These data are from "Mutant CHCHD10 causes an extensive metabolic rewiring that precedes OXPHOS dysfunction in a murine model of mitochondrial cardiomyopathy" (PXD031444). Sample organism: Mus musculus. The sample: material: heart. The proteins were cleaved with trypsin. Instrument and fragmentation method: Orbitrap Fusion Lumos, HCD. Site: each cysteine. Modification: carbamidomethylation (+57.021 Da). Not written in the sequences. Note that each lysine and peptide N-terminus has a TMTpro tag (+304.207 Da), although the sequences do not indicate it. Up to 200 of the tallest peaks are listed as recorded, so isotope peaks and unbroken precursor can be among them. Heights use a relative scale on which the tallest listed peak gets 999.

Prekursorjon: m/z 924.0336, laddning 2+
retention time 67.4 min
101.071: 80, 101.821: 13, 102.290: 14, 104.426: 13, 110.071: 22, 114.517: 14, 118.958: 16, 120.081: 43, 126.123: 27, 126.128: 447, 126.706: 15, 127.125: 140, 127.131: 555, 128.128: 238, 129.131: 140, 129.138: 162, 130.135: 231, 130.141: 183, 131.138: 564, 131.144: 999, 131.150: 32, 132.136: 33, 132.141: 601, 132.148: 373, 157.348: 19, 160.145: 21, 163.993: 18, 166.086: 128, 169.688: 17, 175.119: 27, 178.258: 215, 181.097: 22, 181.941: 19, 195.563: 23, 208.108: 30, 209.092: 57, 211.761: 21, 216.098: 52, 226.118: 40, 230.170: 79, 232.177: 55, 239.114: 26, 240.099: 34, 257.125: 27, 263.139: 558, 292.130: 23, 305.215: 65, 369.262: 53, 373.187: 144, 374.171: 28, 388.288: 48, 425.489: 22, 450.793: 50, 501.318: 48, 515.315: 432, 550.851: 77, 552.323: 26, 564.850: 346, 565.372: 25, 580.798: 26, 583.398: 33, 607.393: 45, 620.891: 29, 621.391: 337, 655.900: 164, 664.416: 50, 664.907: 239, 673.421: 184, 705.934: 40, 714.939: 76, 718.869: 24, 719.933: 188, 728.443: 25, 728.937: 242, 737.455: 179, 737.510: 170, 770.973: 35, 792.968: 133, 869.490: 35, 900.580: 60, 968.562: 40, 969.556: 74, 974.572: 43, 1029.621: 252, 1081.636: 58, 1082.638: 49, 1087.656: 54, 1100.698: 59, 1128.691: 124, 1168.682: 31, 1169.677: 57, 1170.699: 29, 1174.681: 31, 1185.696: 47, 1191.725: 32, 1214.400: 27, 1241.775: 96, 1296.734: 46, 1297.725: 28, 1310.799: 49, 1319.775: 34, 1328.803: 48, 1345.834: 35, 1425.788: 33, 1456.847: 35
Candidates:
  KYEVLSQQPF (confidence 99%)
PTMs: only the fixed ones
Elemental formula: C74[13C]14H137N15[15N]4O23
Theoretical neutral mass: 1846.0486 Da
Precursor mass error: +2.2 ppm
Bonds covered: 9 of 9
Protein match: Titin (Ttn, A2ASS6)
Protein's organism: Mus musculus
Observed mass: 1846.053 Da
Peptide ends: one end was not made by the enzyme
Order not fixed by the main ion series: none
Annotated peaks:
131.144 tag reporter
132.141 tag reporter
131.138 tag reporter
263.139 y2
127.131 tag reporter
126.128 tag reporter
132.148 tag reporter
621.391 b5^2
1029.621 b3
728.937 b7^2
664.907 b6^2
128.128 tag reporter
130.135 tag reporter
719.933 b7-H2O^2
130.141 tag reporter
737.510 b1
655.900 b6-H2O^2
129.138 tag reporter
373.187 y3-H2O
129.131 tag reporter
127.125 tag reporter
792.968 b8^2
166.086 y1
1128.691 b4
1241.775 b5
101.071 Imm-Q
305.215 cleaved tag
900.580 b2
1100.698 a4
216.098 int(SQ)
1310.799 b6-H2O
1328.803 b6
120.081 Imm-F
226.118 int(QP)
132.136 tag reporter
131.150 tag reporter
374.171 y3-NH3
257.125 int(QQ)
126.123 tag reporter